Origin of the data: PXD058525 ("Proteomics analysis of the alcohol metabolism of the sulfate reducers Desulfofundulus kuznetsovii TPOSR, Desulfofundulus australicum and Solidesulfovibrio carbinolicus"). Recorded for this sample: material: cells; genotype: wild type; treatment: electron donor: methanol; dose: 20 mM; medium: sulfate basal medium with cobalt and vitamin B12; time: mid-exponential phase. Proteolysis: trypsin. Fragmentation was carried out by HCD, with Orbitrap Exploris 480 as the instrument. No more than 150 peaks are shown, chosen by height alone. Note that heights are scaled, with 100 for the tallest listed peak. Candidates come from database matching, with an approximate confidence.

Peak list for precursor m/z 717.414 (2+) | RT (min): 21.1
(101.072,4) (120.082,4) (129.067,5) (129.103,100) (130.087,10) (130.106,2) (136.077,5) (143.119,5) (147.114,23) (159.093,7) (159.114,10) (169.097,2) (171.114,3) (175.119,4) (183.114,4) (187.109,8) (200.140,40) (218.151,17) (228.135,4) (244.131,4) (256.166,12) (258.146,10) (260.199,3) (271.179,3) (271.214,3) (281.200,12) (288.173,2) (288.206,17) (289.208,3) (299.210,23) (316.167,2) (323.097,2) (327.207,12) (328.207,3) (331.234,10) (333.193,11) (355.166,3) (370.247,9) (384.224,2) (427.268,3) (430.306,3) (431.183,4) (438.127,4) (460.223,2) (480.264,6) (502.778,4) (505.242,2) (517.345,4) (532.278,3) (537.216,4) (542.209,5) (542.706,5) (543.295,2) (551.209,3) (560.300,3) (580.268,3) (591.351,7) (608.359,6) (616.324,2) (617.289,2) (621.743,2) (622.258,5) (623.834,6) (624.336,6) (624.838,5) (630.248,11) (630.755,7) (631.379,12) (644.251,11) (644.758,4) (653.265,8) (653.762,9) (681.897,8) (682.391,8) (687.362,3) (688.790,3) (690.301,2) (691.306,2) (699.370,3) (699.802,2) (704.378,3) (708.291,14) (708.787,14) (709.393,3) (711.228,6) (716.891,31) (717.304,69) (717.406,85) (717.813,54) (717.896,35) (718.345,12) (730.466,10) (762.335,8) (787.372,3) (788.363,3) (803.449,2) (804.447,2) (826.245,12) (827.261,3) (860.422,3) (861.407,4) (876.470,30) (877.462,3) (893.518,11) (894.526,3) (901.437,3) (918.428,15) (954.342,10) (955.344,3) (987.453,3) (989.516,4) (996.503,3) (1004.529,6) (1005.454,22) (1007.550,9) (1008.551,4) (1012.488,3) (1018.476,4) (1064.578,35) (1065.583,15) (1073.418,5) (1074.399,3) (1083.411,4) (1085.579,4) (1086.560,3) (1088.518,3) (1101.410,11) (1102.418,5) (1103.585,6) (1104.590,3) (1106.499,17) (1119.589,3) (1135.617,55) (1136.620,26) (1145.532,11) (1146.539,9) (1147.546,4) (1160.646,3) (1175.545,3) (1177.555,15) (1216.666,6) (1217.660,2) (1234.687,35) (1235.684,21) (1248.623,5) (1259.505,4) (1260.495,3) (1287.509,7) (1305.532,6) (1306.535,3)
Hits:
* AKVAGNYVNSVLAK - 0.99
Modified residues: none | Chemical formula: C64H108N18O19 | Intensity explained: 38%
Identified fragments: y1-H2O at 129.103, y11 at 1135.617, b2 at 200.140, y10 at 1064.578, y12 at 1234.687, y11 isotope at 1136.620, y1 at 147.114, b3 at 299.210, y12 isotope at 1235.684, y2 at 218.151, y10 isotope at 1065.583, b3-H2O at 281.200, y6 at 631.379, y8 at 893.518, y3 at 331.234, y1-NH3 at 130.087, y9 at 1007.550, b4 at 370.247, y13^2 at 681.897, b10 at 1004.529, b11 at 1103.585, b12 at 1216.666, imm Y at 136.077, y5 at 517.345, VAG internal at 228.135, b11-H2O at 1085.579, b2-NH3 at 183.114, y9 isotope at 1008.551, b7 at 704.378, b11 isotope at 1104.590, a3 at 271.214, b11-NH3 at 1086.560, y8 isotope at 894.526, b5 at 427.268, y4 at 430.306, b11-H2O^2 at 543.295, b12 isotope at 1217.660, b8 at 803.449, y1-H2O isotope at 130.106
Looks chimeric with: SGIATSGVDDDELR/2 at m/z 717.84, with y1 at 175.119, b3 at 258.146, y2 at 288.206, y4 at 532.278, y6 at 762.335, y8 at 918.428, y9 at 1005.454, y10 at 1106.499